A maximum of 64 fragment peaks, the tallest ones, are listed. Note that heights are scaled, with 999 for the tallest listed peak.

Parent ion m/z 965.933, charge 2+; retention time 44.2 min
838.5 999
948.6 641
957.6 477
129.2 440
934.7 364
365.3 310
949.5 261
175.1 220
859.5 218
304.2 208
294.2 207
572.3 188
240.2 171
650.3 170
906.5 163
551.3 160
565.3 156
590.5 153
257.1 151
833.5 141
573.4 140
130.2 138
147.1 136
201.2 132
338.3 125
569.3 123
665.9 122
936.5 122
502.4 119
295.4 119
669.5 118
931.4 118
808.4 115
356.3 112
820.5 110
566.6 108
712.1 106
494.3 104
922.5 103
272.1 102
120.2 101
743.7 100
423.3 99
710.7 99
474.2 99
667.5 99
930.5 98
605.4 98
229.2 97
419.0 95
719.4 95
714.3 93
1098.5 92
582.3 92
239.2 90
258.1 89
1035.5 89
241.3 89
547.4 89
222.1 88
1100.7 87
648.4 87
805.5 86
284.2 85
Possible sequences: {"KQEDANFSNNAM(+15.99)AEAFK": "99%"}
Molecular formula: C81H123N23O30S; Calculated monoisotopic mass: 1929.8527 Da; Explained intensity: 24%; Backbone bonds with an ion: 8 of 16; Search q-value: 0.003; Observed mass: 1929.851 Da
Ion assignments: y1-H2O (129.2), y3 (365.3), y2 (294.2), b5 (572.3), b2-NH3 (240.2), y5 (565.3), b2 (257.1), b7 (833.5), y1 (147.1), y4 (494.3), F immonium (120.2), a2 (229.2), y10 (1098.5), b2-H2O (239.2), a7 (805.5)

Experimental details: Conditions of this sample: organism: Salmonella enterica serovar Typhimurium; material: cells; medium: M9CA medium with glucose. Protein cleavage by trypsin. The instrument used was Orbitrap Fusion Lumos. Fragments were measured at unit resolution, so match them within 0.5 m/z.